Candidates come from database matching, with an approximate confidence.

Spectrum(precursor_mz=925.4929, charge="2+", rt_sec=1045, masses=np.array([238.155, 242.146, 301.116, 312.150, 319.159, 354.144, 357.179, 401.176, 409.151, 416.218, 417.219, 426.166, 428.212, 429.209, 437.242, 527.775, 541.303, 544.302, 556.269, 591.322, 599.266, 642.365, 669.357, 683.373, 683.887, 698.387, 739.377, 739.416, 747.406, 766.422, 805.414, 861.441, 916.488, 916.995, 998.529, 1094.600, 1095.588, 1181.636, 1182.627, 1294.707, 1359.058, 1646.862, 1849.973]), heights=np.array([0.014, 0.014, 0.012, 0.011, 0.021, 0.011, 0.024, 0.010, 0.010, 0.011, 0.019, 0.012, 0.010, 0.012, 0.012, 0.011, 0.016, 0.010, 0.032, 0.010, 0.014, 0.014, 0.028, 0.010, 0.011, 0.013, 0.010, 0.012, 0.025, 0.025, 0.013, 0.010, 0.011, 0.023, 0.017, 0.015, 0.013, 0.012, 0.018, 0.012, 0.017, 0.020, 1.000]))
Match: IQDGAAISGGKPGGPKPDGK (very high)
Molecular formula: C79H132N24O27; Theoretical neutral mass: 1848.9694 Da; Error: +1.0 ppm; Share of listed intensity explained: 84%; Bonds covered: 13 of 19; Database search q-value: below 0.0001; Neutral mass: 1848.971 Da; Order taken from the database: I1-Q2, G4-A5, G9-K11, G14-P15, G19-K20
Peak assignments:
319.159 y3
416.218 y4
544.302 y5
698.387 y7
1094.600 y12
1181.636 y13
591.322 y13^2+
1294.707 y14
683.373 y15^2+
747.406 y17^2+
242.146 b2
357.179 b3
556.269 b6
669.357 b7
998.529 b11
1095.588 b12
766.422 b17^2+
1646.862 b18
916.488 prec-H2O^2+
916.995 prec-NH3^2+
1849.973 prec
301.116 internal QDG

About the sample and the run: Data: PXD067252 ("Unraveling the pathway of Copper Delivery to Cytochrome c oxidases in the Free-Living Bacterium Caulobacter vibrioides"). Species of origin: Caulobacter vibrioides NA1000. The sample: strain: NA1000; material: whole cells. Digestion: trypsin. Note that the instrument was timsTOF Pro.